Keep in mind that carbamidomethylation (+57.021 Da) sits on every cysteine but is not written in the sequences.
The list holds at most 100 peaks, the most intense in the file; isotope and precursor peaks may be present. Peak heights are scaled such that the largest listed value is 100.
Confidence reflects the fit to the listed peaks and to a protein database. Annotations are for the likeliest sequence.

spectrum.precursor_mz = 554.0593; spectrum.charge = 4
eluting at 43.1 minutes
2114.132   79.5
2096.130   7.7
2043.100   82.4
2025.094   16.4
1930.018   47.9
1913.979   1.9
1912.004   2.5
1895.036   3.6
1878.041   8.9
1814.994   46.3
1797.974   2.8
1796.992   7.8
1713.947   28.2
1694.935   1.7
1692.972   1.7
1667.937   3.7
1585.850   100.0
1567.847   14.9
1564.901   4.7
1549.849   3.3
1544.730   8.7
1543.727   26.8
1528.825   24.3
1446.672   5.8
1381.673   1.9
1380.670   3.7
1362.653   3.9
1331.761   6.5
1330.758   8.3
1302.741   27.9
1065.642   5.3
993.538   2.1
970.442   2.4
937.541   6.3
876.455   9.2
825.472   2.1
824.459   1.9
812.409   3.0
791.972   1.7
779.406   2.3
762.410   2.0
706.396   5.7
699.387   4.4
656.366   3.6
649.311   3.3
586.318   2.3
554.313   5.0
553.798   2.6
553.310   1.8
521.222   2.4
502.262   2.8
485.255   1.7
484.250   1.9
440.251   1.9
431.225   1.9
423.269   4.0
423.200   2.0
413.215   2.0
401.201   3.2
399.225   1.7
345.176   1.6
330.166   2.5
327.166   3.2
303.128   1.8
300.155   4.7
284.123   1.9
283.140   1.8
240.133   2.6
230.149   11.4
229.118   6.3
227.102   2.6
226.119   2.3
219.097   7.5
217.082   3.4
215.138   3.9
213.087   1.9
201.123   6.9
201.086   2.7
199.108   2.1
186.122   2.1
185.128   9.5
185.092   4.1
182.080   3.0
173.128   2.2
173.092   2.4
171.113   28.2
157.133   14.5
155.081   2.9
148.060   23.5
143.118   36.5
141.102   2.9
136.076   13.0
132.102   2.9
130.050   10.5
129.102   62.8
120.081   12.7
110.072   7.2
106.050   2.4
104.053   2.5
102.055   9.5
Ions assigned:
mz,ion
1585.850,y16+
2043.100,y20+
2114.132,y21+
1930.018,y19+
1814.994,y18+
143.118,a2+
171.113,b2+
1713.947,y17+
1302.741,y13+
1528.825,y15+
148.060,y1+
2025.094,y20-H2O+
1567.847,y16-H2O+
157.133,int. AL-CO
230.149,int. TK
130.050,y1-H2O+
185.128,int. AL
102.055,immonium E
1796.992,y18-H2O+
2096.130,y21-H2O+
219.097,y2+
201.123,int. LD-CO
229.118,int. LD
300.155,int. ALD
1564.901,b15+
217.082,int. DT
649.311,y7+
327.166,int. DTK-H2O
401.201,int. ALDT
155.081,int. GP
201.086,y2-H2O+
227.102,int. PE
1912.004,y19-H2O+
330.166,int. LDT
173.092,int. TA
521.222,y6+
586.318,y12-H2O++
199.108,int. PE-CO
186.122,int. KG
284.123,int. GPE
303.128,int. GSGT
399.225,b4+
345.176,int. DTK
Proposed peptides:
1. VALDTKGPEIRTGLIKGSGTAE - 99%
Modifications: none
Backbone bonds with an ion: 12 of 21
Protein: Pyruvate kinase PKM (Pkm, P52480)
Protein positions: 110-131
Observed mass: 2212.208 Da

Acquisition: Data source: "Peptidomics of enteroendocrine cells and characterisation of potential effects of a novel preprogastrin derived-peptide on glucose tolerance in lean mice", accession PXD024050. organism=Mus musculus. The spectra come from peptides that were not subjected to protease digestion. MS/MS acquired on Q Exactive.